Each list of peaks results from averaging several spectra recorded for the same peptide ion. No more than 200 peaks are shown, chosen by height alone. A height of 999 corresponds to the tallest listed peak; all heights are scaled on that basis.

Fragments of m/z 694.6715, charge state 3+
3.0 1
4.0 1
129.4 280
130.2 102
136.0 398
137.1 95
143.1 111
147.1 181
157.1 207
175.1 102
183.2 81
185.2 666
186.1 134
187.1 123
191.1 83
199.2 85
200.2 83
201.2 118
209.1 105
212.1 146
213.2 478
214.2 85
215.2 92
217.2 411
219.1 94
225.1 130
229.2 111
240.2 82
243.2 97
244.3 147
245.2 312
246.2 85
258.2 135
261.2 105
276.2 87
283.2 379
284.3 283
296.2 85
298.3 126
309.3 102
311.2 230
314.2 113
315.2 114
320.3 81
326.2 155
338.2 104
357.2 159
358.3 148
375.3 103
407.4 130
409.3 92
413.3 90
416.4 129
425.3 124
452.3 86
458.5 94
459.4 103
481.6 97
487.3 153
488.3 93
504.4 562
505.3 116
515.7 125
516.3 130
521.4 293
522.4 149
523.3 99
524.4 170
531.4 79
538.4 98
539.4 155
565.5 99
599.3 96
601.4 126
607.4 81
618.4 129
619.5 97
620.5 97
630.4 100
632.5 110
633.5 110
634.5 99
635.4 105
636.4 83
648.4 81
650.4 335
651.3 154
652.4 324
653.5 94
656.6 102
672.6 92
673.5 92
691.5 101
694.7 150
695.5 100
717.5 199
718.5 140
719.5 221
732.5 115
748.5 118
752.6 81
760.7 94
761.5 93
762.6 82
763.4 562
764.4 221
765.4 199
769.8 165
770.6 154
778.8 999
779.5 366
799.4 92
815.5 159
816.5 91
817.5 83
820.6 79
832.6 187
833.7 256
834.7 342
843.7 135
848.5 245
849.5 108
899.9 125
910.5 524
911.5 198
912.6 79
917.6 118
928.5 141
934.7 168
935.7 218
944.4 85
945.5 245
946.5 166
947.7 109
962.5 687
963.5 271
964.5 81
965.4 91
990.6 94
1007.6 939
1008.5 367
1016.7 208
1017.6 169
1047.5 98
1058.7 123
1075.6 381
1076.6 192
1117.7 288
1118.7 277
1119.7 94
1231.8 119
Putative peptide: FYISHAENLPFIENMEK (prob. 99%)
PTMs: none | Chemical formula: C96H140N22O28S | Share of listed intensity explained: 31% | Stretches of unproven order: F1-Y2, I3-H5
Peak identities: 136.0 (imm Y); 147.1 (y1); 258.2 (y2-H2O); 276.2 (y2); 283.2 (a2); 311.2 (b2); 407.4 (y3); 504.4 (y8 2+); 521.4 (y4); 538.4 (b9 2+); 630.4 (b5-H2O); 648.4 (b5); 650.4 (y5); 651.3 (y5 isotope); 719.5 (b6); 763.4 (y6); 764.4 (y6 isotope); 848.5 (b7); 849.5 (b7 isotope); 910.5 (y7); 911.5 (y7 isotope); 962.5 (b8); 963.5 (b8 isotope); 1007.6 (y8); 1008.5 (y8 isotope); 1075.6 (b9); 1076.6 (b9 isotope)

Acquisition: The specimen is from Zea mays. Tandem mass spectra were obtained by HCD. Fragment tolerance: 0.5 m/z.